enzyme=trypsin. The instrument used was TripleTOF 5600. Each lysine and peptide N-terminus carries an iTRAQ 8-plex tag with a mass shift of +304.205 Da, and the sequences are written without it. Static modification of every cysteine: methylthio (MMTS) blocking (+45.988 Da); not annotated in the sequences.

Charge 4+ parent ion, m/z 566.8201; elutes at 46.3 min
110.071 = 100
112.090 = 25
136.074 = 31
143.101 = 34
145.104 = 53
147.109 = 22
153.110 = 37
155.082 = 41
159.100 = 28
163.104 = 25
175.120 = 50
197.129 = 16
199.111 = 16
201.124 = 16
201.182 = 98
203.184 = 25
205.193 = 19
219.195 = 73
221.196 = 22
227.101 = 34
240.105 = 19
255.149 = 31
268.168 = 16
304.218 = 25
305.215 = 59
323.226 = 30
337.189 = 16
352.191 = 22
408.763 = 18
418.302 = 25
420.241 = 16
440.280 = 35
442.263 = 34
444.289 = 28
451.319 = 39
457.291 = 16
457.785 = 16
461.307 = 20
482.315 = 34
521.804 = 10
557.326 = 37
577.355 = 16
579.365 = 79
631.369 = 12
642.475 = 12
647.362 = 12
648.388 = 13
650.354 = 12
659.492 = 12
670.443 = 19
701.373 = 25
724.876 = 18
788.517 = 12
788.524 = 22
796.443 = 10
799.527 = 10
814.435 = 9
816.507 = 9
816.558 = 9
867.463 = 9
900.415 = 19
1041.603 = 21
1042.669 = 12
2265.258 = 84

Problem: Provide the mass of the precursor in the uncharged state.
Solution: The m/z less the proton mass (1.00728), all multiplied by 4, is 2263.251 Da.

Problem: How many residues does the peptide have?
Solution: Its length is 17 residues.

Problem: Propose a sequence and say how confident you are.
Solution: RLLEPEAPGLCRPPLPR
P(correct): 0.99
Lower-ranked matches: n/a

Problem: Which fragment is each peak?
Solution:
175.12,y1
255.15,y2-NH3
352.19,y9+++
408.76,b4++
457.29,b5++
461.31,b1
482.32,y4
521.80,b6++
557.33,b7++
579.37,y5
659.49,a3
670.44,b3-NH3
724.88,y13++